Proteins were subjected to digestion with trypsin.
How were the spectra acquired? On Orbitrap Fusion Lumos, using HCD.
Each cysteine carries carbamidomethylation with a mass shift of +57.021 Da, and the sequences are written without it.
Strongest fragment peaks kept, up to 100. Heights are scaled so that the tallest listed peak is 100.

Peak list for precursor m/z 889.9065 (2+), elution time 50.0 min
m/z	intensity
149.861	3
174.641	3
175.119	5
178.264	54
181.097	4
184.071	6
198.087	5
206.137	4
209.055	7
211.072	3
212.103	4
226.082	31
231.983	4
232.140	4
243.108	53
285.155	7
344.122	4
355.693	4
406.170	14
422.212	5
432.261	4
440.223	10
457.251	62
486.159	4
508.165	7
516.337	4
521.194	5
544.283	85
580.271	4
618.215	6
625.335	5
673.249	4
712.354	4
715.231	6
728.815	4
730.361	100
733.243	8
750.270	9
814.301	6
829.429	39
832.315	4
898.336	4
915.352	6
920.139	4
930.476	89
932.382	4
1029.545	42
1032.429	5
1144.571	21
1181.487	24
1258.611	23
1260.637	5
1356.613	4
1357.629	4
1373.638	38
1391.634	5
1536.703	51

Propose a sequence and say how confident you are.
NQYDNDVTVWSPQGR
Conf.: confident
Could also be: none

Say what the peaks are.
{"y1": 175.12, "y2": 232.14, "y4": 457.25, "y5": 544.28, "y6": 730.36, "y7": 829.43, "y8": 930.48, "y9": 1029.55, "y10": 1144.57, "y11": 1258.61, "y12": 1373.64, "y13": 1536.70, "b2": 243.11, "b3": 406.17, "b4": 521.19, "b6": 750.27, "y4-NH3": 440.22, "y6-H2O": 712.35, "y12-NH3": 1356.61, "b2-NH3": 226.08, "b5-NH3": 618.22, "b6-NH3": 733.24, "b7-NH3": 832.32, "b9-NH3": 1032.43, "int(YDND)": 508.17}